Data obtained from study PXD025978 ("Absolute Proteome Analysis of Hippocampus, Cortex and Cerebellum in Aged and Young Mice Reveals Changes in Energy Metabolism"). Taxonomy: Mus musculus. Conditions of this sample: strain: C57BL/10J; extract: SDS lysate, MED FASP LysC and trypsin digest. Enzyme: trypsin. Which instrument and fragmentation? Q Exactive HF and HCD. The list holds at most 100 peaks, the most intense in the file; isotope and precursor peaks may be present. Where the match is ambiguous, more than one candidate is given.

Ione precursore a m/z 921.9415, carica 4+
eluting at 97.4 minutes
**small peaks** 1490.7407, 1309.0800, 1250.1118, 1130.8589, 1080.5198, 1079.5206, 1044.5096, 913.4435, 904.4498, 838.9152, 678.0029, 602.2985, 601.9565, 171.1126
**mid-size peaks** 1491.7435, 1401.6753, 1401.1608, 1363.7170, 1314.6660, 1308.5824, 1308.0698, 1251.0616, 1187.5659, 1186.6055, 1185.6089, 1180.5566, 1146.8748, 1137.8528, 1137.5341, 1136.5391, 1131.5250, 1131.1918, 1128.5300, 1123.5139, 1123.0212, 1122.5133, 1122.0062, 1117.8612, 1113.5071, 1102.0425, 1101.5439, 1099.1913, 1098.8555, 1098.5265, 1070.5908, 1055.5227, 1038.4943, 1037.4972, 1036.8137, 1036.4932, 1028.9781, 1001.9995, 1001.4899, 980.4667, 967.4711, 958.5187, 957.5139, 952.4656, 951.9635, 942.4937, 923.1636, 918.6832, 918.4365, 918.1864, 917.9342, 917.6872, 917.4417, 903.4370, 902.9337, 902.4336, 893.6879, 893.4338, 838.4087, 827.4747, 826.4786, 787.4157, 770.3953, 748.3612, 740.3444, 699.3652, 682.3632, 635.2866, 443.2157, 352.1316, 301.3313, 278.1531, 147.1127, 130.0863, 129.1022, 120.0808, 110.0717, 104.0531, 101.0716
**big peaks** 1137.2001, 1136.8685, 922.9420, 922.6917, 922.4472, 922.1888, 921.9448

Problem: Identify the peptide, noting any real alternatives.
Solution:
- DAGIRTLVMLDEQGEQLDRVEEGMNHINQDMK | very strong, 99%

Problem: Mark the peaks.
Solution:
ion	m/z
y1	147.1127
y2	278.1531
y5	635.2866
y6	748.3612
y7(2+)	443.2157
y17(2+)	1028.9781
y19(2+)	1122.0062
y22(2+)	1308.0698
b8	826.4786
b9	957.5139
b10	1070.5908
b11	1185.6089
b12	1314.6660
b28(3+)	1055.5227
b30(3+)	1136.5391
y1-H2O	129.1022
y1-NH3	130.0863
y19-NH3(2+)	1113.5071
parent-H2O(4+)	917.4417
parent-NH3(4+)	917.6872
parent(4+)	921.9448
immonium Q	101.0716
immonium M	104.0531
immonium H	110.0717
b8 M+1	827.4747
parent-NH3(4+) M+1	917.9342
parent-NH3(4+) M+2	918.1864
parent-NH3(4+) M+3	918.4365
parent(4+) M+1	922.1888
parent(4+) M+2	922.4472
parent(4+) M+3	922.6917
b9 M+1	958.5187
y19(2+) M+1	1122.5133
y19(2+) M+2	1123.0212
y19(2+) M+3	1123.5139
b30(3+) M+1	1136.8685
b30(3+) M+2	1137.2001
b30(3+) M+3	1137.5341
b11 M+1	1186.6055
y22(2+) M+1	1308.5824
y22(2+) M+2	1309.0800

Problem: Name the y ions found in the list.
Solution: y1, y2, y5, y6, y7, y17, y19 and y22.